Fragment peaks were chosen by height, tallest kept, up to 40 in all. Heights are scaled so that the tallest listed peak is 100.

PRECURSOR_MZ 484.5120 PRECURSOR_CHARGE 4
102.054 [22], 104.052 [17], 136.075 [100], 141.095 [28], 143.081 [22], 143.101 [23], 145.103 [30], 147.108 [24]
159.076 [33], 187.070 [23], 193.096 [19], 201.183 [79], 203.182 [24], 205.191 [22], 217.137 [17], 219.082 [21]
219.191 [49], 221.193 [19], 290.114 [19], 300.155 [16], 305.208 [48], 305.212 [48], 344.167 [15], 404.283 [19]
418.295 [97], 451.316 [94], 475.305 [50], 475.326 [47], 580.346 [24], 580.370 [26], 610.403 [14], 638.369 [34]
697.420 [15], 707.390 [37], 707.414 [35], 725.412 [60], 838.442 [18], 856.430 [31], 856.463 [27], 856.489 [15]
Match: (+304.21)-IGYSMIADAEEK(+304.21) 99%
Intensity explained: 46%
Order not fixed by the main ion series: Y3-S4, I6-E10
Matched peaks: imm. E at 102.054; imm. M at 104.052; imm. Y at 136.075; internal IAD at 300.155; tag ion at 305.212; b1 at 418.295; y1 at 451.316; b2 at 475.326; y2 at 580.370; a4 at 697.420; b4-H2O at 707.414; b4 at 725.412; b5-H2O at 838.442; b5 at 856.463

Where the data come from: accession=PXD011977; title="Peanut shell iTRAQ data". Organism of origin: Arachis hypogaea. Experimental condition: run type: fraction series; material: shell; extract: high-pH reversed-phase peptide fraction; itraq channels: mixed treatment conditions. For digestion, trypsin was used. These spectra were measured on TripleTOF 5600.